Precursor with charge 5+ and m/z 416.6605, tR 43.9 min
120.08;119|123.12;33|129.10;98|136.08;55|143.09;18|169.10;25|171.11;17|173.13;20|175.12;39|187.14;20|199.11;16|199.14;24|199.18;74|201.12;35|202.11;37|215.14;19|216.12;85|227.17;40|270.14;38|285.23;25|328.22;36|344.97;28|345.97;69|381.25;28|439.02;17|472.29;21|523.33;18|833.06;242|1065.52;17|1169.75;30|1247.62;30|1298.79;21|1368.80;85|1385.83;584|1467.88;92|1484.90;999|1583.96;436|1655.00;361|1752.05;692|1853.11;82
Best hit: LITPAVVSERLKIRGSLAR [0.99]
PTMs: none | Molecular formula: C92H167N29O25 | Calculated mass: 2078.2688 Da | Error: -1.3 ppm | Share of listed intensity explained: 80% | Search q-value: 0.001 | Protein: Small ribosomal subunit protein eS25 (Rps25, P62852) | Location: 67-85 | Organism: Mus musculus | Stretches of unproven order: R10-A18
What each peak is:
120.08;119 "?"|123.12;33 "?"|129.10;98 "?"|136.08;55 "?"|143.09;18 "?"|169.10;25 "PA internal"|171.11;17 "AV internal"|173.13;20 "SL-CO internal"|175.12;39 "y1"|187.14;20 "IT-CO internal"|199.11;16 "TP internal"|199.14;24 "VV internal"|199.18;74 "a2"|201.12;35 "SL internal"|202.11;37 "?"|215.14;19 "IT internal"|216.12;85 "?"|227.17;40 "b2"|270.14;38 "TPA internal"|285.23;25 "?"|328.22;36 "b3"|344.97;28 "?"|345.97;69 "?"|381.25;28 "?"|439.02;17 "?"|472.29;21 "?"|523.33;18 "?"|833.06;242 "?"|1065.52;17 "?"|1169.75;30 "y10"|1247.62;30 "?"|1298.79;21 "y11"|1368.80;85 "y12-NH3"|1385.83;584 "y12"|1467.88;92 "y13-NH3"|1484.90;999 "y13"|1583.96;436 "y14"|1655.00;361 "y15"|1752.05;692 "y16"|1853.11;82 "y17"

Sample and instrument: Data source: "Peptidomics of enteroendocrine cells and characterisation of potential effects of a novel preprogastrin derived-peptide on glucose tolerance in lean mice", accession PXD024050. The biological material was derived from Mus musculus. The peptides went into the measurement without being digested by a protease. Instrument of acquisition: Q Exactive.